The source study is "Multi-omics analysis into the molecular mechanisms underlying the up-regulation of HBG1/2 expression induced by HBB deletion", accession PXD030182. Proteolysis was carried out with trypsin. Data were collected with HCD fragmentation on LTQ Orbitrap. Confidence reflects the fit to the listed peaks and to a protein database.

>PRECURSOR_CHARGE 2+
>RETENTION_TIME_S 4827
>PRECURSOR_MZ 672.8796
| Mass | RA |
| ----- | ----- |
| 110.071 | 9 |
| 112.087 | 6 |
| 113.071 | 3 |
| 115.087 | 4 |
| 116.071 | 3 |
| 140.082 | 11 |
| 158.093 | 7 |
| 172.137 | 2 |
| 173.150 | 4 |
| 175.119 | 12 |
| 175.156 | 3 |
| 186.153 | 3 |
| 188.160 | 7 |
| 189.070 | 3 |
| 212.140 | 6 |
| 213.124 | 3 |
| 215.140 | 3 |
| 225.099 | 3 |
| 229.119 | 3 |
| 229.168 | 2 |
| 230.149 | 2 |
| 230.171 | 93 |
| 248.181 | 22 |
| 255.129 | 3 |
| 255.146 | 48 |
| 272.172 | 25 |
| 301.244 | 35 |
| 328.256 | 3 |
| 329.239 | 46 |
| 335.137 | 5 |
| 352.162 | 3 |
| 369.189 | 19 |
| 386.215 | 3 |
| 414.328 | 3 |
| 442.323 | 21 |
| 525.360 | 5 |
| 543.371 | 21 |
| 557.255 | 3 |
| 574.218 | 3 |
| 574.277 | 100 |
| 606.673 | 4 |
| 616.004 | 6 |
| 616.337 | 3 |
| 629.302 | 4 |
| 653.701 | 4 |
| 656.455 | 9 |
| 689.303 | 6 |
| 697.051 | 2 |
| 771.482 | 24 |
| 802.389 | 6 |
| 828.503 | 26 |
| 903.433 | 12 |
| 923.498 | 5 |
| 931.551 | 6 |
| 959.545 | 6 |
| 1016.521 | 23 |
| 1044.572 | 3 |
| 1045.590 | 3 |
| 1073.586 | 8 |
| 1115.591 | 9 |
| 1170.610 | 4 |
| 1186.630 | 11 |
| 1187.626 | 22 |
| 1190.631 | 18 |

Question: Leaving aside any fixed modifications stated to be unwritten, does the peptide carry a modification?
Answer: Yes, the peptide has a TMT 6/10/11-plex tag on the N-terminus.

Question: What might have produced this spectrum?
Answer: [TMT6plex]-VLTLDGMNPR
Reliability: near certain

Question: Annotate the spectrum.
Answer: 112.087: immonium R-NH3, 158.093: y1-NH3+, 175.119: y1+, 189.070: int(GM), 215.140: int(LT), 229.119: int(LD), 230.171: intact tag, 255.146: y2-NH3+, 272.172: y2+, 301.244: a1+, 329.239: b1+, 369.189: y3-NH3+, 386.215: y3+, 414.328: a2+, 442.323: b2+, 525.360: b3-H2O+, 543.371: b3+, 557.255: y5-NH3+, 574.277: y5+, 656.455: b4+, 689.303: y6+, 771.482: b5+, 802.389: y7+, 828.503: b6+, 903.433: y8+, 931.551: a7+, 959.545: b7+, 1016.521: y9+, 1045.590: a8+, 1073.586: b8+

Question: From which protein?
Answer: Alanine aminotransferase 1 (GPT, P24298), residues 20 to 29.

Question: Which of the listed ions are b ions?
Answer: b1, b2, b3, b4, b5, b6, b7 and b8.

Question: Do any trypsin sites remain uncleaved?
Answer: Count: 0.